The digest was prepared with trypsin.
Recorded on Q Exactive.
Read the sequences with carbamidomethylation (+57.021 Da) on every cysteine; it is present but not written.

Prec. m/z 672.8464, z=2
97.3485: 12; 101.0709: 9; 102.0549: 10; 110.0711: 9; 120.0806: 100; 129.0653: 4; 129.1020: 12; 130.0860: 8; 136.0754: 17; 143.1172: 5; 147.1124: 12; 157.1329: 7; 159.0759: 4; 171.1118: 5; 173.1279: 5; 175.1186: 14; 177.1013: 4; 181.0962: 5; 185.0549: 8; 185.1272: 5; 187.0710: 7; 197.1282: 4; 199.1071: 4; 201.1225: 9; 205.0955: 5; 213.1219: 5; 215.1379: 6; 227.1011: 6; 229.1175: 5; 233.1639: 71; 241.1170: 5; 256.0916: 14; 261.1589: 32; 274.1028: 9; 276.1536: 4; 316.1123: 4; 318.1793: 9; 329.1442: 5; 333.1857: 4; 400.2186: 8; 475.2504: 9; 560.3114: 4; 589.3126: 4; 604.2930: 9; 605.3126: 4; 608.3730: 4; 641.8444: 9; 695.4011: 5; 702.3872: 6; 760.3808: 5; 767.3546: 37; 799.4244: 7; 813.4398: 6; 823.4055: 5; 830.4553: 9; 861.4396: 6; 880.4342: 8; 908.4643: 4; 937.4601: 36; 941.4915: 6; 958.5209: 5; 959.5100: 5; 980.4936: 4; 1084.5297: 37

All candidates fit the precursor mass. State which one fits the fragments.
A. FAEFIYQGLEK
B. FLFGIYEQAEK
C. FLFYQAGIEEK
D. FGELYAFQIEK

B = FLFGIYEQAEK. Matches among the b and y ions: 2 for A, 9 for B, 5 for C and 3 for D.

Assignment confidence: 0.99
Peak labels: 101.0709 -> immonium Q; 102.0549 -> immonium E; 120.0806 -> immonium F; 129.1020 -> y_1-H2O; 130.0860 -> y_1-NH3; 136.0754 -> immonium Y; 143.1172 -> int. GI-CO; 147.1124 -> y_1; 171.1118 -> int. GI; 177.1013 -> int. FG-CO; 205.0955 -> int. FG; 233.1639 -> a_2; 261.1589 -> b_2; 276.1536 -> y_2; 318.1793 -> int. LFG; 329.1442 -> int. EQA; 475.2504 -> y_4; 604.2930 -> y_5; 767.3546 -> y_6; 880.4342 -> y_7; 937.4601 -> y_8; 980.4936 -> b_8-H2O; 1084.5297 -> y_9